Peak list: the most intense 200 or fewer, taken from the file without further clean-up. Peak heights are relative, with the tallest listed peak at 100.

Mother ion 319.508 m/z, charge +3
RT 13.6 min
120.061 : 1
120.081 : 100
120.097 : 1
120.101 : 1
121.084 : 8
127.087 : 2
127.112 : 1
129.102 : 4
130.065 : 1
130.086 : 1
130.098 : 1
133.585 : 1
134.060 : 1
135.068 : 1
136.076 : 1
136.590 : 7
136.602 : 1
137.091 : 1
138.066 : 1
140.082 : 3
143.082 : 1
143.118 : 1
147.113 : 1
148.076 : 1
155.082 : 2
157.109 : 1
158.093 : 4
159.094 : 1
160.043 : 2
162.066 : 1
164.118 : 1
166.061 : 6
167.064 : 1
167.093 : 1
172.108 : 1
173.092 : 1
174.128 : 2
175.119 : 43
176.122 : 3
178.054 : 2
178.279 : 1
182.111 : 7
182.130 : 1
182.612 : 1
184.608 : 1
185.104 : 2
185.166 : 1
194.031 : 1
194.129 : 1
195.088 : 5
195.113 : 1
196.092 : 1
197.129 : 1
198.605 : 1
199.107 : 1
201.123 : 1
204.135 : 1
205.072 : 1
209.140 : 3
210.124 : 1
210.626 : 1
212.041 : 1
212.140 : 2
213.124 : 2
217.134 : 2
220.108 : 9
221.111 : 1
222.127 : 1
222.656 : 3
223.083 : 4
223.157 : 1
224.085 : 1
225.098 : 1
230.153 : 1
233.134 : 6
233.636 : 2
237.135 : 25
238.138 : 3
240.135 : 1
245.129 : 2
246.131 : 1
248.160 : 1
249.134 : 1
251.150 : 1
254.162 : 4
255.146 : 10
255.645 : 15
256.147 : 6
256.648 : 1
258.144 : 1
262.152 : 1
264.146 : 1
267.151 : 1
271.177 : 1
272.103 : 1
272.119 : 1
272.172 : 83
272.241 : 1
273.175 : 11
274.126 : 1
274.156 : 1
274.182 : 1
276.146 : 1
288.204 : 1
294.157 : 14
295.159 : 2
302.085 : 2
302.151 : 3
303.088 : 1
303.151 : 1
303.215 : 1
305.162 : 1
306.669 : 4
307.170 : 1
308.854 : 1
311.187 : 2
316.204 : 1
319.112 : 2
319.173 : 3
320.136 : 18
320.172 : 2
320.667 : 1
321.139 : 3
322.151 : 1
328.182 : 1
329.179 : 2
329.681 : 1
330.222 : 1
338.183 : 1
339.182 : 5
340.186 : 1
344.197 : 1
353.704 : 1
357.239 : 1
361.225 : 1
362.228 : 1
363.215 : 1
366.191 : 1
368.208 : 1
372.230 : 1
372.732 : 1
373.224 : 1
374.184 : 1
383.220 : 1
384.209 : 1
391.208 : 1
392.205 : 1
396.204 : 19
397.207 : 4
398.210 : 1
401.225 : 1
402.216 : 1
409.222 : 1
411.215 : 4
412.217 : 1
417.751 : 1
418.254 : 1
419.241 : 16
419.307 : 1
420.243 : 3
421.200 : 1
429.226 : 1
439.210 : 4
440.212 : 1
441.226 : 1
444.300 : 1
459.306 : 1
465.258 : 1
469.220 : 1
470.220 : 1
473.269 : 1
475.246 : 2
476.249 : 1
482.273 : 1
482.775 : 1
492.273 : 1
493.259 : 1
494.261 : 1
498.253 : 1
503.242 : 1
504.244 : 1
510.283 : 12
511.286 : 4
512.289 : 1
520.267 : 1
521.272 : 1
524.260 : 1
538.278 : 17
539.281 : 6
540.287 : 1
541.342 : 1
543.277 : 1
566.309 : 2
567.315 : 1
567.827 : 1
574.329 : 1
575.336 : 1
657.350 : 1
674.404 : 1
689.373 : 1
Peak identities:
| m/z | ion |
|---|---|
| 175.119 | y1 +R |
| 272.172 | y2 +P |
| 136.590 | y2^2 |
| 419.241 | y3 +F |
| 210.124 | y3^2 |
| 566.309 | y4 +F |
| 429.226 | y7^2 +HGP |
| 237.135 | b2 +VH |
| 294.157 | b3 +G |
| 391.208 | b4 +P |
| 538.278 | b5 +F |
| 157.109 | y1-H2O |
| 158.093 | y1-NH3 |
| 254.162 | y2-H2O |
| 255.146 | y2-NH3 |
| 402.216 | y3-NH3 |
| 276.146 | b3-H2O |
| 520.267 | b5-H2O |
| 209.140 | a2 |
| 363.215 | a4 |
| 510.283 | a5 |
| 127.087 | internal GP-CO |
| 155.082 | internal GP |
| 167.093 | internal HG-CO |
| 195.088 | internal HG |
| 217.134 | internal PF-CO |
| 245.129 | internal PF |
| 302.151 | internal GPF |
| 439.210 | internal HGPF |
| 120.081 | immonium F |
| 121.084 | immonium F 13C |
| 137.091 | y2^2 13C |
| 176.122 | y1 13C |
| 196.092 | internal HG 13C |
| 210.626 | y3^2 13C |
| 238.138 | b2 13C |
| 246.131 | internal PF 13C |
| 273.175 | y2 13C |
| 295.159 | b3 13C |
| 420.243 | y3 13C |
| 440.212 | internal HGPF 13C |
| 511.286 | a5 13C |
| 512.289 | a5 13C2 |
| 521.272 | b5-H2O 13C |
| 539.281 | b5 13C |
| 540.287 | b5 13C2 |
| 567.315 | y4 13C |
Assignment: VHGPFFPR (confident)
Modifications: none; Explained intensity: 65%; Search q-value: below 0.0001; Species: Mus musculus; Observed mass: 955.502 Da; Order not fixed by the main ion series: none

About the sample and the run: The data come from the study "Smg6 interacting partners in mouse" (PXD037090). The sample originates from Mus musculus. Adult mouse testis lysate in nondenaturing buffer; IP with anti-SMG6, anti-SMG7 or rabbit IgG on Dynabeads Protein G; washed; nanoLC (C18, 30 min gradient) Orbitrap MS with HCD data-dependent acquisition. Conditions of this sample: material: chromatoid body from testis; genotype: control (Smg6 floxed, Ngn3-Cre negative); extract: DDX4 immunoprecipitation (chromatoid body isolation). Digest: trypsin. The spectra come from LTQ Orbitrap Elite, and fragmentation was by HCD.